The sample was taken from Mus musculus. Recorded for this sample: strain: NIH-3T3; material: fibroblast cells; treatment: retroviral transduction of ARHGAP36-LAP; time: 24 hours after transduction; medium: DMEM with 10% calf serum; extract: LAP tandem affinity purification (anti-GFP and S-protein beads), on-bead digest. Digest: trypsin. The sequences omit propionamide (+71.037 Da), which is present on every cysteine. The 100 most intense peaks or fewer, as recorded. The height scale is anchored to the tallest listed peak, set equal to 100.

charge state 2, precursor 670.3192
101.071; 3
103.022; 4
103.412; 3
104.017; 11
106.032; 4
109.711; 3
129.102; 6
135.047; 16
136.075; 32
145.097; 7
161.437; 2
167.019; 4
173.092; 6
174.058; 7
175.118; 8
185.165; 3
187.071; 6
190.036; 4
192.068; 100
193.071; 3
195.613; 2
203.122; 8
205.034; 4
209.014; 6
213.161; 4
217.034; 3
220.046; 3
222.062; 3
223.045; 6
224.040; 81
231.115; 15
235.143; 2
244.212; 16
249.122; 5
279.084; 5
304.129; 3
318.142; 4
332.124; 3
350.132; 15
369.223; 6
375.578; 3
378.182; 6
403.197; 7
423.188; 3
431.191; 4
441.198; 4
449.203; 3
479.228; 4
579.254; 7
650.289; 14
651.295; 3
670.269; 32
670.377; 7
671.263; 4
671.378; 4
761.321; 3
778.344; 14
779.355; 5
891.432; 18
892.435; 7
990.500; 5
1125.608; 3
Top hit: EGYVLQATCER
How sure: confident, 99%
Mods: only the fixed ones
Molecular formula: C56H90N16O20S
Error: +0.0 ppm
Explained intensity: 25%
Precursor neutral mass: 1338.624 Da
Order not fixed by the main ion series: E1-G2, T8-E10
Assignments: 175.12 y_1 | 579.25 y_4 | 650.29 y_5 | 778.34 y_6 | 891.43 y_7 | 990.50 y_8 | 187.07 b_2 | 350.13 b_3 | 449.20 b_4 | 761.32 y_6-NH3 | 332.12 b_3-H2O | 431.19 b_4-H2O | 101.07 immonium Q | 136.08 immonium Y | 651.30 y_5 13C | 892.44 y_7 13C